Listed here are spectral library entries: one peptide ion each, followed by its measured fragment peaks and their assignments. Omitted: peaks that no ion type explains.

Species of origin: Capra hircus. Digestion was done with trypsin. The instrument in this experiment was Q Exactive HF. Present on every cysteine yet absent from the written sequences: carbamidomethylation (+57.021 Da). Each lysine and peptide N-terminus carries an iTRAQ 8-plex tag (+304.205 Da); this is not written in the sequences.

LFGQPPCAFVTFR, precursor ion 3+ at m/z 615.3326
133.043(12) [imm C(cam)]  175.120(49) [y(1)]  258.092(15) [internal-PC]
329.128(17) [internal-PCA]  379.142(12) [internal-CAF]  390.298(14) [a(1)]
418.294(100) [b(1)]  423.240(14) [y(3)]  499.251(20) [y(8)^2+]
522.306(14) [y(4)]  537.370(17) [a(2)]  547.778(14) [y(9)^2+]
565.361(30) [b(2)]  669.373(22) [y(5)]  740.409(27) [y(6)]
750.446(36) [b(4)]  900.442(56) [y(7)]  997.503(61) [y(8)]
1094.542(20) [y(9)]
Posterior probability: 0.99

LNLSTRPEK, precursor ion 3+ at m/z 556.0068
112.087(23) [imm R-NH3]  305.209(70) [cleaved tag]  339.208(20) [y(3)^2+]
390.297(18) [a(1)]  418.293(91) [b(1)]  451.317(62) [y(1)]
495.301(20) [b(6)^2+]  511.297(21) [y(6)^2+]  532.336(100) [b(2)]
580.361(27) [y(2)]  608.353(21) [b(8)^2+]  624.864(35) [y(8)^2+]
645.420(34) [b(3)]  677.409(84) [y(3)]  1215.695(51) [b(8)]
Posterior probability: 0.99

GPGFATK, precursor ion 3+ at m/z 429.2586
127.086(5) [internal-PG-CO]  155.081(8) [internal-PG]  173.092(5) [internal-AT]
226.161(2) [y(1)^2+]  267.679(2) [y(2)-H2O^2+]  276.683(5) [y(2)^2+]
303.196(5) [y(3)-H2O^2+]  305.207(13) [cleaved tag]  362.229(100) [b(1)]
451.313(40) [y(1)]  459.282(2) [b(2)]  488.308(11) [a(3)]
516.303(84) [b(3)]  534.351(2) [y(2)-H2O]  552.361(26) [y(2)]
605.385(8) [y(3)-H2O]  623.399(7) [y(3)]  635.377(29) [a(4)]
663.372(21) [b(4)]  734.413(3) [b(5)]
Posterior probability: 0.99